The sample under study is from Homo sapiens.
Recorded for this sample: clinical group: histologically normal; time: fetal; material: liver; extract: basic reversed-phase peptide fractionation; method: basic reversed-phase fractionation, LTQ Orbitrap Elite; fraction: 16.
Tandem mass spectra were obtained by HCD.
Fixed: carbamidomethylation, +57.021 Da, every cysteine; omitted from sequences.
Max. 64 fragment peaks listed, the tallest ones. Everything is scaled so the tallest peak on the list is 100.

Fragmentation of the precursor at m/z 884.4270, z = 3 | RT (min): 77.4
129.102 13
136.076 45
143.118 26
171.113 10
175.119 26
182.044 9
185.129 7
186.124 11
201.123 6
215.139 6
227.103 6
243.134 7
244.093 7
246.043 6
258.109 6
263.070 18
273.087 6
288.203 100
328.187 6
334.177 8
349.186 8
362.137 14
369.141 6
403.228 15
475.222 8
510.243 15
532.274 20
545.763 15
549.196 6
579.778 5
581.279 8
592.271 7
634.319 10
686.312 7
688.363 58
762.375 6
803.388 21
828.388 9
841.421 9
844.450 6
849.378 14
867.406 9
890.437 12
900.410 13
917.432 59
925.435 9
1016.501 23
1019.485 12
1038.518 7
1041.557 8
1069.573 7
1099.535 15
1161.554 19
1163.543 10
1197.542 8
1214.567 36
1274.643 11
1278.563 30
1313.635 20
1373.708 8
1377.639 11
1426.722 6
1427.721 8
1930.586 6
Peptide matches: {"GLYGKDQQEAALVDM[Oxidation]VNDGVEDLR": "high"}
Modified residues: oxidation on M15
Theoretical neutral mass: 2650.2545 Da
Mass error: +1.8 ppm
Matched intensity: 81%
Organism: Homo sapiens
Peak identities: 136.076 (imm Y), 143.118 (a2), 171.113 (b2), 175.119 (y1), 185.129 (internal AL), 186.124 (internal GK), 244.093 (internal DQ), 258.109 (internal QE), 263.070 (internal DM[Oxidation]), 288.203 (y2), 328.187 (internal LVD), 334.177 (b3), 349.186 (internal YGK), 362.137 (internal VDM[Oxidation]), 403.228 (y3), 475.222 (internal LVDM[Oxidation]), 510.243 (b9^2+), 532.274 (y4), 545.763 (b10^2+), 581.279 (b11^2+), 634.319 (b6), 688.363 (y6), 762.375 (b7), 803.388 (y7), 890.437 (b8), 900.410 (y8-17), 917.432 (y8), 1016.501 (y9), 1019.485 (b9), 1099.535 (y10-64), 1161.554 (b11), 1163.543 (y10), 1214.567 (y11-64), 1274.643 (b12), 1278.563 (y11), 1313.635 (y12-64), 1373.708 (b13), 1377.639 (y12), 1426.722 (y13-64), 1427.721 (y13-64 iso1)